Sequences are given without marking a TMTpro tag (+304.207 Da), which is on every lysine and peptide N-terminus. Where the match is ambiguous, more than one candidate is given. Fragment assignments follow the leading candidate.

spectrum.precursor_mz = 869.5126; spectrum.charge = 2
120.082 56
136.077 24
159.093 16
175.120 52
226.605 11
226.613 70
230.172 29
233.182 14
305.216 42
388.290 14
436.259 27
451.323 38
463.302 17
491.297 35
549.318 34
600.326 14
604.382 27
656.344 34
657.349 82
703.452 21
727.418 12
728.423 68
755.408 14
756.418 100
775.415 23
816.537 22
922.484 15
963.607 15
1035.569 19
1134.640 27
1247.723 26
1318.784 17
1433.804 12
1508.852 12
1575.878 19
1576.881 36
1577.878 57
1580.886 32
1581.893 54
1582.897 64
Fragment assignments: y1 +R = 175.120 | y5 = 549.318 | y7 +PE = 775.415 | y8 +F = 922.484 | y9 +L = 1035.569 | y10 +V = 1134.640 | y11 +I = 1247.723 | b1 +W = 491.297 | b2 +I = 604.382 | b3 +V = 703.452 | b4 +L = 816.537 | b5 +F = 963.607 | a1 = 463.302 | Imm-F = 120.082 | Imm-W = 159.093 | whole tag = 305.216
Sequence: WIVLFPEGGFLR
Posterior probability: 0.99
Modifications: only the fixed ones
Formula: C80[13C]7H129N17[15N]2O18
Monoisotopic mass: 1736.9939 Da
Mass error: +9.7 ppm
Share of listed intensity explained: 34%
Backbone bonds with an ion: 7 of 11
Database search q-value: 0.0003
Protein: Acyl-CoA:lysophosphatidylglycerol acyltransferase 1 (Lpgat1, Q91YX5)
Neutral mass: 1737.011 Da
Residues the ladder does not order: P6-E7, G8-L11

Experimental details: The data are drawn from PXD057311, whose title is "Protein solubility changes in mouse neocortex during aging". The sample analysed here came from Mus musculus. enzyme=trypsin. Data were collected with HCD fragmentation on Orbitrap Exploris 480.